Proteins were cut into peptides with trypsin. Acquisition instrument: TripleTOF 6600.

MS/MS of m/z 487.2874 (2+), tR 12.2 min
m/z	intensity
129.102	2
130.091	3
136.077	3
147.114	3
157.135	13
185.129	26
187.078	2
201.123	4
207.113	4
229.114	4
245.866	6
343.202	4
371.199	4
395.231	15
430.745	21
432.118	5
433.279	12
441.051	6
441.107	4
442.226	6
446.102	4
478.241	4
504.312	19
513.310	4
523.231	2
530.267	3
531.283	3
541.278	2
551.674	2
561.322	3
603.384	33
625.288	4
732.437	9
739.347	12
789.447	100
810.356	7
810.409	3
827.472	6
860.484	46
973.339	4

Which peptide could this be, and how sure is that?
LAGEVAGTKK
Certainty: secure

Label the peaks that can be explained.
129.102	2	y1-H2O
130.091	3	?
136.077	3	?
147.114	3	y1
157.135	13	a2
185.129	26	b2
187.078	2	?
201.123	4	?
207.113	4	?
229.114	4	?
245.866	6	?
343.202	4	a4
371.199	4	b4
395.231	15	y8 2+
430.745	21	y9 2+
432.118	5	?
433.279	12	y4
441.051	6	?
441.107	4	?
442.226	6	?
446.102	4	?
478.241	4	?
504.312	19	y5
513.310	4	?
523.231	2	?
530.267	3	?
531.283	3	?
541.278	2	?
551.674	2	?
561.322	3	?
603.384	33	y6
625.288	4	?
732.437	9	y7
739.347	12	?
789.447	100	y8
810.356	7	?
810.409	3	?
827.472	6	b9
860.484	46	y9
973.339	4	?